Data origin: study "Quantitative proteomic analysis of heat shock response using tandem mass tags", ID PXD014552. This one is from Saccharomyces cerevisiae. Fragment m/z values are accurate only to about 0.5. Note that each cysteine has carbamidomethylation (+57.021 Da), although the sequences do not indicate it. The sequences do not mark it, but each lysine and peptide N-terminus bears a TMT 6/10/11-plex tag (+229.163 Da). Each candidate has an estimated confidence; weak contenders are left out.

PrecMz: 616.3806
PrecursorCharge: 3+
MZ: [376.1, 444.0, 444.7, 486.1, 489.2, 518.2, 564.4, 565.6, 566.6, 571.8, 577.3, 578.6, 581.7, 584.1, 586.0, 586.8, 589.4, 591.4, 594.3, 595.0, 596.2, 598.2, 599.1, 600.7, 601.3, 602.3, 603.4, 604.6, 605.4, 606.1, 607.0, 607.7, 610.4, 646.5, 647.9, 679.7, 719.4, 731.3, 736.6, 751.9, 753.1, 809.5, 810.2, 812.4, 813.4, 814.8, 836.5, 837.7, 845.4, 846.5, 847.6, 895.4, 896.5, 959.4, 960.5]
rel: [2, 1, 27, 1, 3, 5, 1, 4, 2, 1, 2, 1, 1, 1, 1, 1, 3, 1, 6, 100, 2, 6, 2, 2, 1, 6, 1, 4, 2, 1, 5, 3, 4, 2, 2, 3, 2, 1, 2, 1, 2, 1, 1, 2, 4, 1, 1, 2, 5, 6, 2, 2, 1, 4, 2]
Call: DAKDM[Oxidation]PILIK
Confidence in the match: 99%
Modified residues: oxidation on M5
Calculated monoisotopic mass: 1846.1206 Da
Precursor mass error: -0.4 ppm
Explained intensity: 22%
Cleavages seen: 5 of 9
Protein: Aconitate hydratase, mitochondrial (ACO1, P19414)
Protein positions: 575-584
Peak identities: 376.1 [y1]; 444.7 [b4++]; 489.2 [y2]; 518.2 [b5++]; 602.3 [y3]; 603.4 [y3 13C]; 679.7 [b8++]; 812.4 [y5]; 959.4 [y6]; 960.5 [y6 13C]